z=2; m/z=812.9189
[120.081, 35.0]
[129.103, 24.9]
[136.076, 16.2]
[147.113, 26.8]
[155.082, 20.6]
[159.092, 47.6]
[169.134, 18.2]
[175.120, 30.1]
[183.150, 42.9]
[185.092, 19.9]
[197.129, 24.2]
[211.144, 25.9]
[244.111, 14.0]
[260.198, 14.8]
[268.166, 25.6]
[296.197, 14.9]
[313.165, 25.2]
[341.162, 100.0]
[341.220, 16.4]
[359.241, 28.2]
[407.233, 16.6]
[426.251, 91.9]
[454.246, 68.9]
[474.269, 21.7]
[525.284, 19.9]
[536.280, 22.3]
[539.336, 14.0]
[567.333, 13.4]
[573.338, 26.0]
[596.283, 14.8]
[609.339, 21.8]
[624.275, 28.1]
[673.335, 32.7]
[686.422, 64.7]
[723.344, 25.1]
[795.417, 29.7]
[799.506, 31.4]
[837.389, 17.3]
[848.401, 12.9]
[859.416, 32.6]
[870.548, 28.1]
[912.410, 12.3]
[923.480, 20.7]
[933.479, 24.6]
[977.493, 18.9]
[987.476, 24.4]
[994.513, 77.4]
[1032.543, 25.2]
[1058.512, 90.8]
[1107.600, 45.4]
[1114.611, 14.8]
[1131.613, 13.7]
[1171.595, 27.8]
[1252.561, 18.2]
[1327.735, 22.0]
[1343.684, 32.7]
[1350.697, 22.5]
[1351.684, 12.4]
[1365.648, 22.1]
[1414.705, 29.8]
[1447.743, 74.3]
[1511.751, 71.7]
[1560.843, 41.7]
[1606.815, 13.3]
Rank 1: LPGWIAQWHEM(ox)IK
Estimated probability: 0.99
Mods: oxidation on M11; Chemical formula: C77H113N19O18S; Mass error: +0.0 ppm; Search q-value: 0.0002; Protein match: Citrate synthase (gltA2, A0ABY3Z882); Position in protein: 394-406; Organism: Streptomyces rimosus; Observed mass: 1623.823 Da
Annotated peaks:
y1 147.11
y2 260.20
y3 407.23
y4 536.28
y5 673.34
y6 859.42
y7 987.48
y8 1058.51
y9 1171.60
y11 1414.71
y12 1511.75
b2 211.14
b3 268.17
b4 454.25
b5 567.33
b11 1365.65
y1-H2O 129.10
y5-CH4SO 609.34
y6-CH4SO 795.42
y7-CH4SO 923.48
y8-CH4SO 994.51
y9-CH4SO 1107.60
y11-CH4SO 1350.70
y12-CH4SO 1447.74
a2 183.15
a4 426.25
a5 539.34
int PGW 341.16
int PGWIA 525.28
imm(W) 159.09

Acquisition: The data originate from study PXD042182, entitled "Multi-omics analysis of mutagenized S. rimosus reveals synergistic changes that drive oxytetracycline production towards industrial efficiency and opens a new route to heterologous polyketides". The biological source of the sample is Streptomyces rimosus subsp. rimosus. Conditions of this sample: material: cells. Peptides were generated by digestion with trypsin. Mass spectrometer used: Q Exactive HF. Processing: isotope clusters collapsed and converted to charge 1; other peaks left as measured.